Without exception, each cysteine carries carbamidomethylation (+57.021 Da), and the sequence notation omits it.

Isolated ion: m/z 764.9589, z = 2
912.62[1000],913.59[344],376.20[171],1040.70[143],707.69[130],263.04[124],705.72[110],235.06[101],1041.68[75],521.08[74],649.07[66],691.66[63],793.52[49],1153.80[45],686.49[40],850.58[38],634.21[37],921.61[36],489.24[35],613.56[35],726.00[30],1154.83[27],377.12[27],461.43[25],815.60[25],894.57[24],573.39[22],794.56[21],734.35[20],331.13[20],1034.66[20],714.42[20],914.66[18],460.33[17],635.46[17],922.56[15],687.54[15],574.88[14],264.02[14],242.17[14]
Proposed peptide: DFLLKPELLRAIT
Confidence in the match: secure, 99%
Modifications: none
Theoretical neutral mass: 1527.9025 Da
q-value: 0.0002
Protein's organism: Schizosaccharomyces pombe
Order taken from the database: E7-L8
Explained peaks: y8 = 912.62 | y8 iso1 = 913.59 | b3 = 376.20 | y9 = 1040.70 | y12++ = 707.69 | b2 = 263.04 | b12++ = 705.72 | a2 = 235.06 | y9++ = 521.08 | b11++ = 649.07 | y10 = 1153.80 | b4 = 489.24 | b10++ = 613.56 | y10 iso1 = 1154.83 | b3 iso1 = 377.12 | a4 = 461.43 | y8-H2O = 894.57 | y5 = 573.39 | b6 = 714.42 | y4 = 460.33

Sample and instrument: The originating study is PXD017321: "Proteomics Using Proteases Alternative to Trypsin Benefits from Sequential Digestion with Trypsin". The sample was obtained from Schizosaccharomyces pombe OY26. Sample conditions: strain: oy26; material: whole cell lysate; extract: in-gel digest with AspN. Proteolysis was carried out with Asp-N. Instrument and fragmentation method: LTQ Orbitrap Elite, CID. The fragment scans are low resolution (about ±0.5 m/z).